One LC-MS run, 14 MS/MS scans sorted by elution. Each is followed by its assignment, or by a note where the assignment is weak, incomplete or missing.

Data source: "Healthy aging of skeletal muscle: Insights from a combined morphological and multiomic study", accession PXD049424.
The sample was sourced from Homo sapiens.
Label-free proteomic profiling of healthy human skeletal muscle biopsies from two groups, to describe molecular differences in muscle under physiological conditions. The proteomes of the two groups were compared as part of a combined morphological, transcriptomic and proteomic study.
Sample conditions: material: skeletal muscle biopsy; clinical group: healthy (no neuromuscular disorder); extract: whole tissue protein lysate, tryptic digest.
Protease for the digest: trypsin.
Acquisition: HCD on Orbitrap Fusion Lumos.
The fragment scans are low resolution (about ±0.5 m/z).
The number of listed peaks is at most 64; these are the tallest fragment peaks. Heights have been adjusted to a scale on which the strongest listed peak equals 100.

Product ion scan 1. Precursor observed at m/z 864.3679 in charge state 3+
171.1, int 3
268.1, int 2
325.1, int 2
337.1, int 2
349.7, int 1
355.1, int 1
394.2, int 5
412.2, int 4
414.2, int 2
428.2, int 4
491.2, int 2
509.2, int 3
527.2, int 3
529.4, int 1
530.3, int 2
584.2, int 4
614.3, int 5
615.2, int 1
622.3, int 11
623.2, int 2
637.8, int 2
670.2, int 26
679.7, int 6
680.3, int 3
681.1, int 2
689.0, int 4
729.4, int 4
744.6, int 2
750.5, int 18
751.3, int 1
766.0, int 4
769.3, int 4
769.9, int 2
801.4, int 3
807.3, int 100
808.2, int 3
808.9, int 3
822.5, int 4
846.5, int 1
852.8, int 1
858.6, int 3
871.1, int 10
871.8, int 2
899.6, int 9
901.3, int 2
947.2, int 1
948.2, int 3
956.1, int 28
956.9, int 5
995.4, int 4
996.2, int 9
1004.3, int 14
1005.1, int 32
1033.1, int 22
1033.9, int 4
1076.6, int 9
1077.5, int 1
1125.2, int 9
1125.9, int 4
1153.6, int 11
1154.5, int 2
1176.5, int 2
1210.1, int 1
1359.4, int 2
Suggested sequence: GDP[+15.9949]GPSGPP[+15.9949]GPP[+15.9949]GDDGERGDDGEVGPR
Confidence in the match: likely, 75%
Competing matches: nothing close
Fragment annotation:
428.2 y4
614.3 y6
729.4 y7
622.3 y12++
679.7 y13++
766.0 y15++
822.5 y16++
871.1 y17++
899.6 y18++
956.1 y19++
1004.3 y20++
670.2 y20+++
1033.1 y21++
1076.6 y22++
1125.2 y23++
750.5 y23+++
1153.6 y24++
807.3 y25+++
527.2 b6
584.2 b7
995.4 y20-H2O++
996.2 y20-NH3++
509.2 b6-H2O
412.2 a5
858.6 prec-H2O+++
615.2 y6 isotope

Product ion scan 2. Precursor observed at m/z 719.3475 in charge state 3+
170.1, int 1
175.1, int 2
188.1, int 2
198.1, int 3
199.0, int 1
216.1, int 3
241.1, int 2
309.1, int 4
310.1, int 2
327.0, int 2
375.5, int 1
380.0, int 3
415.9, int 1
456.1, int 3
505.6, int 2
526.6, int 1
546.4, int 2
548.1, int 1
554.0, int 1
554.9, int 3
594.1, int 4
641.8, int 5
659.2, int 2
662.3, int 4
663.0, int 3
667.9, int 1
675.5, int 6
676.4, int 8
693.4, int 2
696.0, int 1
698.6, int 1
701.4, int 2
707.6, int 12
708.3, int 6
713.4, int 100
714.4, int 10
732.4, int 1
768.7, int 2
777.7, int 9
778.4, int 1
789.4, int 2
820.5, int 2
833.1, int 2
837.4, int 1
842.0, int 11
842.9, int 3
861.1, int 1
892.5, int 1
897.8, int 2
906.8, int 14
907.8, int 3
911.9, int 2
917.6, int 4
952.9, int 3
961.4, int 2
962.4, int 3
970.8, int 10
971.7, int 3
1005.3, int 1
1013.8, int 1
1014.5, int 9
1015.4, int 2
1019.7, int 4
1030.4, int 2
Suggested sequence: QSQEEETHRLEIEEIER picked at isotope +1
Confidence in the match: probable, 85%
Competing matches: nothing close
Chemical formula: C88H143N27O36
Share of listed intensity explained: 22%
Backbone bonds with an ion: 9 of 16
Fragment annotation:
175.1 y1
546.4 y4
675.5 y5
917.6 y7
594.1 y9++
777.7 y12++
842.0 y13++
906.8 y14++
970.8 y15++
216.1 b2
198.1 b2-H2O

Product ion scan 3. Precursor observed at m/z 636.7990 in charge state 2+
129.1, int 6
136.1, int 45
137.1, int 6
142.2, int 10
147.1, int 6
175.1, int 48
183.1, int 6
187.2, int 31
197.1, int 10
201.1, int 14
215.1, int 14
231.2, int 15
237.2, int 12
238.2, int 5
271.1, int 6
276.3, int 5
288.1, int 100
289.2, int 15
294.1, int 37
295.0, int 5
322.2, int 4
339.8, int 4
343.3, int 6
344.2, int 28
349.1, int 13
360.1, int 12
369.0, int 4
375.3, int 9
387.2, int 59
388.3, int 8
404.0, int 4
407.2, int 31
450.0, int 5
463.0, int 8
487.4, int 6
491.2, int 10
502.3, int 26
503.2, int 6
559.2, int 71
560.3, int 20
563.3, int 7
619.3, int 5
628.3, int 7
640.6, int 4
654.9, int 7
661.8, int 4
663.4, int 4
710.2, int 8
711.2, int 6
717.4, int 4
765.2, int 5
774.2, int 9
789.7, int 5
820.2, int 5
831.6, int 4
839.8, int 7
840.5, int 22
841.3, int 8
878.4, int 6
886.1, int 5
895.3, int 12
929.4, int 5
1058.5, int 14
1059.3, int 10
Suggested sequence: ITYGQC[+47.9847]GDVLR
Confidence in the match: probable, 90%
Competing matches: nothing close
Chemical formula: C52H85N15O20S
Error: +1.4 ppm
Share of listed intensity explained: 60%
Backbone bonds with an ion: 8 of 10
Fragment annotation:
175.1 y1
288.1 y2
387.2 y3
502.3 y4
559.2 y5
710.2 y6
895.3 y8
1058.5 y9
215.1 b2
563.3 b5
820.2 y7-H2O
878.4 y8-NH3
197.1 b2-H2O
360.1 b3-H2O
187.2 a2
407.2 a4
136.1 Imm-Y
388.3 y3 isotope
503.2 y4 isotope
560.3 y5 isotope
1059.3 y9 isotope

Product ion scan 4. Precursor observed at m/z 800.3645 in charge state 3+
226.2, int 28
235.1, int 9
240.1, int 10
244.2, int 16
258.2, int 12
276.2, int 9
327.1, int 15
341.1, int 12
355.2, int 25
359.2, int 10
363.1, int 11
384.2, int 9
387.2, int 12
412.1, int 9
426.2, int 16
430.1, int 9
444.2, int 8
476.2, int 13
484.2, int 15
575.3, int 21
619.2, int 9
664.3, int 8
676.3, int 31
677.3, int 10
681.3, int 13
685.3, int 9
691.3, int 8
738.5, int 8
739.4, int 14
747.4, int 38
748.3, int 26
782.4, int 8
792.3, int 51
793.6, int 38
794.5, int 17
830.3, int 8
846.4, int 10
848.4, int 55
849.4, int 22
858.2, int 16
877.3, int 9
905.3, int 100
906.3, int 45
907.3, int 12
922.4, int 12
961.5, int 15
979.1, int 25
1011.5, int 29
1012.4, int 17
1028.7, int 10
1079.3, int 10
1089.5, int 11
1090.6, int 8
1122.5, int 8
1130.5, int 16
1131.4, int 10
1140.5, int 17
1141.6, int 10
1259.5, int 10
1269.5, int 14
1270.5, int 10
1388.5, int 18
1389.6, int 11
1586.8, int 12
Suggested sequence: unknown

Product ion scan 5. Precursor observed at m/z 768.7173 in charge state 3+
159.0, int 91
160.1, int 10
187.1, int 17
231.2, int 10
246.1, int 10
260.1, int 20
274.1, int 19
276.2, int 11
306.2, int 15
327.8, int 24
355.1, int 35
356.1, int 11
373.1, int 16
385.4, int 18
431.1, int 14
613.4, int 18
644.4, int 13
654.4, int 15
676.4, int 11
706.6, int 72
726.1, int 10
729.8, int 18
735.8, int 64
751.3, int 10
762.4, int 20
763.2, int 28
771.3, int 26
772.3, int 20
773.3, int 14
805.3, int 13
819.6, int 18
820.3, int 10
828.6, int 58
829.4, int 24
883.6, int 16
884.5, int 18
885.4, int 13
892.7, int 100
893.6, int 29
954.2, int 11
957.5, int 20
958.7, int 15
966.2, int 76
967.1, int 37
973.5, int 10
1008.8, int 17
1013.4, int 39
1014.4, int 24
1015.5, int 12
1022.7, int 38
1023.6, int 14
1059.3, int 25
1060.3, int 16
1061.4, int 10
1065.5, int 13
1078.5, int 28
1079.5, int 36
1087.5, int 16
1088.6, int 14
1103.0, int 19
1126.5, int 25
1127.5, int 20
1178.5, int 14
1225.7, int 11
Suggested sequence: VSWFKDEADVLEDDRTHIK picked at isotope +1
Confidence in the match: confident, 99%
Competing matches: nothing close
Chemical formula: C102H155N27O34
Share of listed intensity explained: 58%
Backbone bonds with an ion: 13 of 18
Fragment annotation:
260.1 y2
654.4 y5
327.8 y5++
385.4 y6++
884.5 y7
1013.4 y8
1126.5 y9
1225.7 y10
613.4 y10++
828.6 y14++
892.7 y15++
966.2 y16++
1103.0 y18++
735.8 y18+++
187.1 b2
373.1 b3
1078.5 b9
954.2 b16++
1022.7 b17++
355.1 b3-H2O
706.6 y12++ or y17+++
159.0 Imm-W
356.1 b3-H2O isotope
885.4 y7 isotope
1014.4 y8 isotope
1127.5 y9 isotope

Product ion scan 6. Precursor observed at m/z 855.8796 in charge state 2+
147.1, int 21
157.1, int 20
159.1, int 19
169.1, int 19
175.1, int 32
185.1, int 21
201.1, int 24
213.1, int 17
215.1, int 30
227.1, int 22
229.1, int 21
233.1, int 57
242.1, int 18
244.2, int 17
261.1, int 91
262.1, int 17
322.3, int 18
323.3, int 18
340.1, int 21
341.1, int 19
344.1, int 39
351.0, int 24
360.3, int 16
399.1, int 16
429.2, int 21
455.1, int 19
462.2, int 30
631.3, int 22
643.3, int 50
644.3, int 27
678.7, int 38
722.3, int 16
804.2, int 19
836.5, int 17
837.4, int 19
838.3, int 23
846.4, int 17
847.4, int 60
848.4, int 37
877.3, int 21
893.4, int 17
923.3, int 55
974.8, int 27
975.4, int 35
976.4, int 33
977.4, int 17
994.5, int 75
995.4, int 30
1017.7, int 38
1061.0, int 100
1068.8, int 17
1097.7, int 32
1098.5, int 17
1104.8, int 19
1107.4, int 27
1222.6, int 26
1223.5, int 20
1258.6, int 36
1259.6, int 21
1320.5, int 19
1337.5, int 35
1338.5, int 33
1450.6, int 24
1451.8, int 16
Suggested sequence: MEIDDLASNMETVS[+27.9949]K
Confidence in the match: probable, 90%
Competing matches: nothing close
Chemical formula: C69H115N17O29S2
Error: -2.4 ppm
Share of listed intensity explained: 35%
Backbone bonds with an ion: 10 of 14
Fragment annotation:
147.1 y1
262.1 y2
462.2 y4
722.3 y6
923.3 y8
994.5 y9
1107.4 y10
1222.6 y11
1337.5 y12
1450.6 y13
261.1 b2
344.1 y3-NH3
1320.5 y12-NH3
233.1 a2
995.4 y9 isotope
1223.5 y11 isotope
1338.5 y12 isotope
1451.8 y13 isotope

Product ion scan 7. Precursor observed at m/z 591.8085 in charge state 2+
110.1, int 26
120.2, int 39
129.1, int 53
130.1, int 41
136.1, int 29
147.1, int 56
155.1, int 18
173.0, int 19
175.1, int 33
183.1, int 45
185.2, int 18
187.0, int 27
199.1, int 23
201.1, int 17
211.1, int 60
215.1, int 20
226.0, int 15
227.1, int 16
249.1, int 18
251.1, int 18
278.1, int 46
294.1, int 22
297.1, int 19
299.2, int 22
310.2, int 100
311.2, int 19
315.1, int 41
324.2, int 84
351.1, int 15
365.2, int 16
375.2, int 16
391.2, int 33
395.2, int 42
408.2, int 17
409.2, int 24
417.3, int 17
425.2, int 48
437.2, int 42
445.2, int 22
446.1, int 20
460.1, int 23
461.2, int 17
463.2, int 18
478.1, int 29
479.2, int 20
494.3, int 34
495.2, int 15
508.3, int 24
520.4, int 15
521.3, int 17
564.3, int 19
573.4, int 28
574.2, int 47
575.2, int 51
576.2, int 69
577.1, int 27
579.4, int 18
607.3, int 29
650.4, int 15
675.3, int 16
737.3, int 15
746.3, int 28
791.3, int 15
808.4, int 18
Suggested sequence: LPLLAVC[+47.9847]DYK
Confidence in the match: probable, 90%
Competing matches: nothing close
Chemical formula: C53H87N11O17S
Error: +1.9 ppm
Share of listed intensity explained: 40%
Backbone bonds with an ion: 8 of 9
Fragment annotation:
147.1 y1
310.2 y2
425.2 y3
576.2 y4
675.3 y5
746.3 y6
211.1 b2
324.2 b3
437.2 b4
508.3 b5
607.3 b6
129.1 y1-H2O
408.2 y3-NH3
183.1 a2
409.2 a4
136.1 Imm-Y
577.1 y4 isotope

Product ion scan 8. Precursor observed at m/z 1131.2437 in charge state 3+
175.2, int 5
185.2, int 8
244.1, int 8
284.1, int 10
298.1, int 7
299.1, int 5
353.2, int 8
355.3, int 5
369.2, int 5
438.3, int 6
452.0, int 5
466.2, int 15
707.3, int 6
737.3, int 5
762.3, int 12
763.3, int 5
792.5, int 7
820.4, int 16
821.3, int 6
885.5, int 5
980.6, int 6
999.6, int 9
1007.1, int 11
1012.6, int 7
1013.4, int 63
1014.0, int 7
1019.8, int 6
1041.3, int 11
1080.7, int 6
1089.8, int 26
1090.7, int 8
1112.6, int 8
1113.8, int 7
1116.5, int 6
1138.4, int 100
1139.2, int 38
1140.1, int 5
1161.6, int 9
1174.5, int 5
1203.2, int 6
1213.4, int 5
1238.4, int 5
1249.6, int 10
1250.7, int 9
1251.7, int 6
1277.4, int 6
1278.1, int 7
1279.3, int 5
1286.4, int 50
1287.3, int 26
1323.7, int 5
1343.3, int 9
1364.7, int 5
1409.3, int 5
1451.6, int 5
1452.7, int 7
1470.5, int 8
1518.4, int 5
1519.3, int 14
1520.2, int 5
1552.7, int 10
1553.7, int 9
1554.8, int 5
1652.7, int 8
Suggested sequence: GPEAPPSALPAGAPPPC[+57.0215]TAVTSDHLN[+0.9840]SLLGNILR
Confidence in the match: unlikely, 30%
Competing matches: nothing close
Fragment annotation:
175.2 y1
885.5 y8
1250.7 y11
1452.7 y13
1553.7 y14
1652.7 y15
1041.3 y19++
1089.8 y20++
1138.4 y21++
1238.4 y24++
1286.4 y25++
1343.3 y26++
1519.3 y30++
1013.4 y30+++
1112.6 y33+++
284.1 b3
355.3 b4
452.0 b5
707.3 b8
820.4 b9
1116.5 b13
1014.0 b22++
1552.7 b32++
821.3 b9 isotope
1251.7 y11 isotope

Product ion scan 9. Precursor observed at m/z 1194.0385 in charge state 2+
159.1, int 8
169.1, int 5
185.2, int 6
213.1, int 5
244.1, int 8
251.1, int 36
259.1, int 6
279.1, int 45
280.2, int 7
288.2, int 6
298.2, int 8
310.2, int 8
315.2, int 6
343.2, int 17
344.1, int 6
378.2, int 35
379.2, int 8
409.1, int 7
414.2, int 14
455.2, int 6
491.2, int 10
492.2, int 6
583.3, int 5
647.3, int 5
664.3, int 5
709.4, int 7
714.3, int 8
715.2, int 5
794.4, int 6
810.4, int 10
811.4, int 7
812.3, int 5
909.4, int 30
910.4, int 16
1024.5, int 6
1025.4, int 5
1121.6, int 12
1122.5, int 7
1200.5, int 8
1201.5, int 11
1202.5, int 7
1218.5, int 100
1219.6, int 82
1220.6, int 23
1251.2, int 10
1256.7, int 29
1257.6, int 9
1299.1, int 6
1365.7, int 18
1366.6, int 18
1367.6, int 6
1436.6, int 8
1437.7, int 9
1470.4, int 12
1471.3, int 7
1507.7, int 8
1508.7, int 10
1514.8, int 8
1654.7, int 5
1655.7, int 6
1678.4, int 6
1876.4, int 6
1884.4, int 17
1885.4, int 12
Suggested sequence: EEVDQMFAAFPPDVTGN[+0.9840]LDYK
Confidence in the match: possible, 55%
Competing matches: nothing close
Fragment annotation:
310.2 y2
811.4 y7
1219.6 y11
1366.6 y12
1437.7 y13
1508.7 y14
1655.7 y15
259.1 b2
794.4 y7-NH3
1201.5 y11-H2O
455.2 b4-H2O
583.3 b5-H2O
714.3 b6-H2O
1220.6 y11 isotope
1367.6 y12 isotope

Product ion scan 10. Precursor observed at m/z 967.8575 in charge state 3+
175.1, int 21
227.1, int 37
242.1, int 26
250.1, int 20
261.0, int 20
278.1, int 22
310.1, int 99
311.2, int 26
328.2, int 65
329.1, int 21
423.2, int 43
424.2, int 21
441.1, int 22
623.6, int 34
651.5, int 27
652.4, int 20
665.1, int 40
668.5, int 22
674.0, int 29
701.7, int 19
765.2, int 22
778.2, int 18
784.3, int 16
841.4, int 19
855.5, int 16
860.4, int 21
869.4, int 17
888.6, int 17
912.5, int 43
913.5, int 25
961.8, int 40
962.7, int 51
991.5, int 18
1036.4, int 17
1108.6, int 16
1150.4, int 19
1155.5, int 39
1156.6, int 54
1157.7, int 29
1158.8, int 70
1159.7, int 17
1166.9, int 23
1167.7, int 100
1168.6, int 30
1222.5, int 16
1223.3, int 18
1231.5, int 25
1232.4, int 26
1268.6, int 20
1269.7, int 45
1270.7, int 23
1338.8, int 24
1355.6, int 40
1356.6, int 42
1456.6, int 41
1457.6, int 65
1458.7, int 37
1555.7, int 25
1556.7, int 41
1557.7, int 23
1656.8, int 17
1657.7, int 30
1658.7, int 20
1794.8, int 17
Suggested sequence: [+27.9949]-VVTLKPTVLEHTVTSLNEGEQYLFR
Confidence in the match: probable, 85%
Competing matches: nothing close
Chemical formula: C131H209N33O41
Error: +7.7 ppm
Share of listed intensity explained: 38%
Backbone bonds with an ion: 13 of 24
Fragment annotation:
175.1 y1
855.5 y6
912.5 y7
1155.5 y9
1268.6 y10
1355.6 y11
1456.6 y12
1555.7 y13
1656.8 y14
1231.5 y21++
227.1 b2
328.2 b3
441.1 b4
1108.6 b10
623.6 b11++
674.0 b12++
888.6 y15-H2O++
310.1 b3-H2O
423.2 b4-H2O
765.2 b14-H2O++
913.5 y7 isotope
1356.6 y11 isotope

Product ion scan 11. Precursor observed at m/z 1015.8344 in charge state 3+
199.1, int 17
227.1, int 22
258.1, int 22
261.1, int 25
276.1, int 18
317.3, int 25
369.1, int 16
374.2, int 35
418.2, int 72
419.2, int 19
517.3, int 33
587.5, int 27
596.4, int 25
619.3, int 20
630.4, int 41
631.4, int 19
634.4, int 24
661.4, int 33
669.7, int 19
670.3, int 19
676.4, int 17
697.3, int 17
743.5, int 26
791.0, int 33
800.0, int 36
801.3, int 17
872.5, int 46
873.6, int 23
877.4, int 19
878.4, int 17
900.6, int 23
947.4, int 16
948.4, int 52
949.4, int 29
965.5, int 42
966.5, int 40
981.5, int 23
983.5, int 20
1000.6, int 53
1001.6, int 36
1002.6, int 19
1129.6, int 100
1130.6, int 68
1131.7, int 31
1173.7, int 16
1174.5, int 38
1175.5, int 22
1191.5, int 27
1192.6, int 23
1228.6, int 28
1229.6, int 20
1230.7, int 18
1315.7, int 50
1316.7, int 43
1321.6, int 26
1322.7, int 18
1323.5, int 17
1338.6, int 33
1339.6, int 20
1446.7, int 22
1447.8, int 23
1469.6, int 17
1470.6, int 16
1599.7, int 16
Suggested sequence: QFAPIHAEAPEFMEMSVEQ[+0.9840]EILVTGIK
Confidence in the match: unlikely, 25%
Competing matches: QFAPIHAEAPEFMEMSVEQEILVTGIK picked at isotope +1, unlikely, 10%
Deamidation and a 13C precursor both add about 1 Da.
Fragment annotation for the leading candidate:
317.3 y3
418.2 y4
517.3 y5
630.4 y6
743.5 y7
872.5 y8
1130.6 y10
1229.6 y11
1316.7 y12
1447.8 y13
276.1 b2
965.5 b9
1191.5 b11
596.4 b11++
1338.6 b12
1469.6 b13
800.0 b14++
258.1 b2-H2O
676.4 b6-H2O
877.4 b8-NH3
947.4 b9-H2O
948.4 b9-NH3
1174.5 b11-NH3
1321.6 b12-NH3
791.0 b14-H2O++
983.5 y9-H2O or y17-H2O++
419.2 y4 isotope
631.4 y6 isotope
873.6 y8 isotope
949.4 b9-NH3 isotope
1131.7 y10 isotope
1175.5 b11-NH3 isotope
1192.6 b11 isotope
1230.7 y11 isotope
1322.7 b12-NH3 isotope
1339.6 b12 isotope
1470.6 b13 isotope

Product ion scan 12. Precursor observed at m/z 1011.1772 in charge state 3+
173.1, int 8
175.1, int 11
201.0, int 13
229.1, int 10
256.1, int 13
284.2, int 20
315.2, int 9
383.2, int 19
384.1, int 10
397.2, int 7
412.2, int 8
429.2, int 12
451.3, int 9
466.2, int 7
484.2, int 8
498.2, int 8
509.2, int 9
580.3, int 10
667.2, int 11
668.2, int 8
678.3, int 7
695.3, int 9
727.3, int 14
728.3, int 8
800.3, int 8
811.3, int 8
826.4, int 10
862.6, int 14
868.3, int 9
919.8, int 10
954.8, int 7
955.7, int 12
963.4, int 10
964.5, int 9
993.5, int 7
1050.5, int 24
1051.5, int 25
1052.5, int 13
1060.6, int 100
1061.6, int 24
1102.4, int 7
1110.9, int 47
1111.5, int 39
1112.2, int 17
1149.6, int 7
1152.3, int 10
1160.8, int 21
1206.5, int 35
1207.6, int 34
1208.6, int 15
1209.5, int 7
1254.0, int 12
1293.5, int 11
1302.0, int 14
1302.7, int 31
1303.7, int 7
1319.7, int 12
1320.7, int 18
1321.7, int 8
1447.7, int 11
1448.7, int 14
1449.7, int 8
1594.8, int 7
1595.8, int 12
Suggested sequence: AENNPWVTPIADQFQ[+0.9840]LGVSHVFEYIR
Confidence in the match: possible, 45%
Competing matches: AENNPWVTPIADQ[+0.9840]FQLGVSHVFEYIR, unlikely, 35%
Positional isomers that this scan does not fully resolve.
Fragment annotation for the leading candidate:
175.1 y1
451.3 y3
580.3 y4
727.3 y5
826.4 y6
963.4 y7
1050.5 y8
1149.6 y9
1206.5 y10
1319.7 y11
1448.7 y12
1595.8 y13
862.6 y14++
919.8 y15++
955.7 y16++
1060.6 y18++
1110.9 y19++
1160.8 y20++
1254.0 y21++
1302.0 y22++
201.0 b2
315.2 b3
429.2 b4
811.3 b7
1051.5 y18-H2O++
412.2 b4-NH3
509.2 b5-NH3
695.3 b6-NH3
173.1 a2
498.2 a5
728.3 y5 isotope
1449.7 y12 isotope

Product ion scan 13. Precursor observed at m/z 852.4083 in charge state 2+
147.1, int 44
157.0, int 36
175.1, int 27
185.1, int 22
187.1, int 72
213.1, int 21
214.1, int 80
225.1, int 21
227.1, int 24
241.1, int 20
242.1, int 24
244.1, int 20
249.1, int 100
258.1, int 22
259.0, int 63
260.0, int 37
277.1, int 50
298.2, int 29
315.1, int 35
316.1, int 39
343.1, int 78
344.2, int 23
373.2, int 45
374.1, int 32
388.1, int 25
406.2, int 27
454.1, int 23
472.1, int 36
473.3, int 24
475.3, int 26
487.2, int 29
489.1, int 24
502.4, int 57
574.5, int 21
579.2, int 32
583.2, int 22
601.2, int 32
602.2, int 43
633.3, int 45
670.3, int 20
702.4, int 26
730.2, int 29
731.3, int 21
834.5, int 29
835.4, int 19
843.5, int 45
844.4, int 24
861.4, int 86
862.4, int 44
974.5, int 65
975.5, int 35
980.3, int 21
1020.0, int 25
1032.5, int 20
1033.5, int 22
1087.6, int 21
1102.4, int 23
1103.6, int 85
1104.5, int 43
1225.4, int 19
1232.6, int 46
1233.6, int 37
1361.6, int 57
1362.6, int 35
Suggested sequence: [+27.9949]-GAGEEEEIDIMELLK
Confidence in the match: probable, 85%
Competing matches: nothing close
Chemical formula: C72H118N16O29S
Error: +2.9 ppm
Share of listed intensity explained: 50%
Backbone bonds with an ion: 11 of 14
Fragment annotation:
147.1 y1
373.2 y3
502.4 y4
633.3 y5
861.4 y7
974.5 y8
1103.6 y9
1232.6 y10
1361.6 y11
157.0 b2
214.1 b3
343.1 b4
472.1 b5
601.2 b6
730.2 b7
242.1 y2-H2O
454.1 b5-H2O
583.2 b6-H2O
315.1 a4
843.5 prec-H2O++
862.4 y7 isotope
975.5 y8 isotope
1104.5 y9 isotope
1233.6 y10 isotope
1362.6 y11 isotope

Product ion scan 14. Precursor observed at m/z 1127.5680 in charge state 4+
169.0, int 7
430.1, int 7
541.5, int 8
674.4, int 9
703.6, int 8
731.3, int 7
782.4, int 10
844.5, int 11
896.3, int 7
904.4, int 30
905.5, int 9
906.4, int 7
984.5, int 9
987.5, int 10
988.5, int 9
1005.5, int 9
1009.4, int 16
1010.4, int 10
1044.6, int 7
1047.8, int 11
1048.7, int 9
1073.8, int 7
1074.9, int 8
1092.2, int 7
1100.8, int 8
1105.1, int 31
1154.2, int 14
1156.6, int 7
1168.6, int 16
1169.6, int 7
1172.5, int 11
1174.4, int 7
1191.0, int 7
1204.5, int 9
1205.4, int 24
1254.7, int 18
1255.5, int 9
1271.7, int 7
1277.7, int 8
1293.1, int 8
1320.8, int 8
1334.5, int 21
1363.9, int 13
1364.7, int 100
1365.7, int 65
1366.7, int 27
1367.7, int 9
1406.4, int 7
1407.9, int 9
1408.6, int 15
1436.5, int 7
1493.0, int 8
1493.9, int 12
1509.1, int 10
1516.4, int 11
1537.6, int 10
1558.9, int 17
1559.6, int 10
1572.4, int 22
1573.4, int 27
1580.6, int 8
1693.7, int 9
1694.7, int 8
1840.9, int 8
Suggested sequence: DRYGSWMIYTYSGLFC[+57.0215]VTVNPYK[+42.0470]WLPVYTPEVVAAYR
Confidence in the match: likely, 80%
Competing matches: nothing close
Fragment annotation:
904.4 y8
1005.5 y9
1168.6 y10
1364.7 y12
1047.8 y17++
1105.1 y18++
1154.2 y19++
1334.5 y22++
1407.9 y23++
1493.0 y25++
896.3 b7
1009.4 b8
1172.5 b9
1436.5 b11
1580.6 b13
1693.7 b14
1840.9 b15
1100.8 b18++
1572.4 b25++
987.5 y9-H2O
1092.2 b18-H2O++
1408.6 a11
1204.5 y20++ or y30+++
905.5 y8 isotope
1010.4 b8 isotope
1169.6 y10 isotope
1365.7 y12 isotope
1694.7 b14 isotope